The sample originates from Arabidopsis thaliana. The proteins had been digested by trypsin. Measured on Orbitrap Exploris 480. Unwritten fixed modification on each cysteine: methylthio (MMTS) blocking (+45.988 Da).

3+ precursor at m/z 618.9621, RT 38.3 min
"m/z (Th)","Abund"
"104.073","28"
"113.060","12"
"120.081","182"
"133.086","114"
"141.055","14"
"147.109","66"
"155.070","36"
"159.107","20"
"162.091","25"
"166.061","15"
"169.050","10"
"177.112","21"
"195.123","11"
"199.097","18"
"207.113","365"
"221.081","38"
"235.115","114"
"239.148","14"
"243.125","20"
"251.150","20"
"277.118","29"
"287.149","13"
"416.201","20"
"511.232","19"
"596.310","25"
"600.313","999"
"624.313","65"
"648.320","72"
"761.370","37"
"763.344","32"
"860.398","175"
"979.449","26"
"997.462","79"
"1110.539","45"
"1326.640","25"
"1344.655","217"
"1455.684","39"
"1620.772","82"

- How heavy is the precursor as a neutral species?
  1853.864 Da; that is (m/z − 1.00728) times 3.

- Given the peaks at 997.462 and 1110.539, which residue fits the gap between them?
  The residue matching the gap of 113.077 is leucine or isoleucine (L/I), residue mass 113.084.

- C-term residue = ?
  It is lysine (K).

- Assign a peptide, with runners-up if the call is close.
  SFFEPHLHPDN[Deamidated]GESLK - strong, 90%

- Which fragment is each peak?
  {"y6": 648.32, "y7": 763.34, "y8": 860.40, "y9": 997.46, "y10": 1110.54, "y11++": 624.31, "y12": 1344.66, "y14": 1620.77, "y9-H2O": 979.45, "y12-H2O": 1326.64, "y13-H2O": 1455.68, "a2": 207.11, "int(HL)": 251.15, "int(FE)": 277.12, "int(FEPH)": 511.23, "imm(F)": 120.08}

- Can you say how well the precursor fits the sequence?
  The mass error is +3.3 ppm, as the calculated m/z is 618.9601.

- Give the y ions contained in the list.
  y6, y7, y8, y9, y10, y11, y12 and y14.

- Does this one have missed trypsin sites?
  Missed cleavages: none.